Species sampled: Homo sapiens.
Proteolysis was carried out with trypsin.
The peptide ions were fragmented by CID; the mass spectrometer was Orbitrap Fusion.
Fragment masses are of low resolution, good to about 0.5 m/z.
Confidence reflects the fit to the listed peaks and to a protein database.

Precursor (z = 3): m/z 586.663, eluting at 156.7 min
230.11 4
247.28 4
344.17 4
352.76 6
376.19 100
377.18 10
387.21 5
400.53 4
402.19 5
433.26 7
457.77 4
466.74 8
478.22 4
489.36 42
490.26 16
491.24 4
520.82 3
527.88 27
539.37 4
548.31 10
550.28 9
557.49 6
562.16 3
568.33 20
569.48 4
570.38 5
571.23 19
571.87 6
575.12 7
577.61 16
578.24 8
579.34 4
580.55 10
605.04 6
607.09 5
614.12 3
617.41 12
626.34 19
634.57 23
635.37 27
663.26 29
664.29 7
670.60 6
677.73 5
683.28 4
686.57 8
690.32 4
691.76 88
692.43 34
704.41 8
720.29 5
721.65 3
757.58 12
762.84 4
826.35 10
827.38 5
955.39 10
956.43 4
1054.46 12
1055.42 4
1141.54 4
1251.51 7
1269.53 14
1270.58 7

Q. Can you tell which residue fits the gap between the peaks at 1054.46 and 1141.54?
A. The gap comes to 87.08. The residue that fits is serine (S), residue mass 87.03.

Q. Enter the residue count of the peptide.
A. 13 residues long.

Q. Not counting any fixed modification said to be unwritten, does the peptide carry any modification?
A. Yes. To be listed: a TMT 6/10/11-plex tag on K13.

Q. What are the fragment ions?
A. 376.19 y1 +K[+229.1629] | 489.36 y2 +L | 617.41 y3 +Q | 704.41 y4 +S | 352.76 y4^2+ | 402.19 y5^2+ +V | 466.74 y6^2+ +E | 548.31 y7^2+ +Y | 605.04 y8^2+ +L | 686.57 y9^2+ +Y | 757.58 y11^2+ +AA | 387.21 b4 | 550.28 b5 +Y | 663.26 b6 +L | 826.35 b7 +Y | 955.39 b8 +E | 478.22 b8^2+ | 1054.46 b9 +V | 527.88 b9^2+ | 1141.54 b10 +S | 571.23 b10^2+ | 1269.53 b11 +Q | 635.37 b11^2+ | 691.76 b12^2+ +L | 457.77 y6-H2O^2+ | 1251.51 b11-H2O | 626.34 b11-H2O^2+ | 580.55 parent-H2O^3+ | 377.18 y1 M+1 | 490.26 y2 M+1 | 664.29 b6 M+1 | 827.38 b7 M+1 | 956.43 b8 M+1 | 1055.42 b9 M+1 | 1270.58 b11 M+1

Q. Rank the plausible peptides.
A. MLAAYLYEVSQLK[+229.1629]
How sure: 99%
Alternatives: none found